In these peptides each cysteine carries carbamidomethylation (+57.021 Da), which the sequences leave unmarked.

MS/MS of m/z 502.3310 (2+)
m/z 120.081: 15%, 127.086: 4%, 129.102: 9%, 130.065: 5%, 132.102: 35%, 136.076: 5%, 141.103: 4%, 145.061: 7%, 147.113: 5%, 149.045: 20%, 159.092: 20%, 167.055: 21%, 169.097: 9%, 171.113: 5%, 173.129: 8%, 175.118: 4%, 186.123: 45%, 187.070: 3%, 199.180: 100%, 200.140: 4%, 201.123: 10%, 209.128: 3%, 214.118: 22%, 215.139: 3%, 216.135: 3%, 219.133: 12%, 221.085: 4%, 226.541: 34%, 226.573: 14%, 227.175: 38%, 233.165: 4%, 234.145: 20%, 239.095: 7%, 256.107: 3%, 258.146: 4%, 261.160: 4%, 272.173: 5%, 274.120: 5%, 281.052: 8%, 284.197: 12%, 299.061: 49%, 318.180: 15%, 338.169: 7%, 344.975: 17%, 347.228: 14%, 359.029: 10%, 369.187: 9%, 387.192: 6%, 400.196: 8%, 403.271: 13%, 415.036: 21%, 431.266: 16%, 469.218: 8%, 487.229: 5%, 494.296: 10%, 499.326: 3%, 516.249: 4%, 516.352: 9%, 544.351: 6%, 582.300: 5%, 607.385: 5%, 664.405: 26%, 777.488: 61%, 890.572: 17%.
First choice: ILLGLFISK, near certain
Elemental formula: C50H86N10O11
Error: -0.3 ppm
Bonds covered: 8 of 8
Source protein: DNA polymerase III, delta subunit (Ferpe_0235, H9UA41)
Protein positions: 309-317
Residues whose order the peaks leave open: none
Ions assigned:
m/z 120.08: immonium F
m/z 129.10: y1-H2O
m/z 147.11: y1
m/z 199.18: a2
m/z 216.14: y2-H2O
m/z 227.18: b2
m/z 234.15: y2
m/z 284.20: internal-LLG
m/z 318.18: internal-GLF
m/z 347.23: y3
m/z 431.27: internal-LGLF
m/z 494.30: y4
m/z 607.39: y5
m/z 664.41: y6
m/z 777.49: y7
m/z 890.57: y8

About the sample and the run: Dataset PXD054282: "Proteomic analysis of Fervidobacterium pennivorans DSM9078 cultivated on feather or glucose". Organism(s): Fervidobacterium pennivorans DSM 9078. Conditions of this sample: strain: DSM 9078; genome: CP003260. Proteolysis: trypsin. MS instrument: Orbitrap Exploris 480.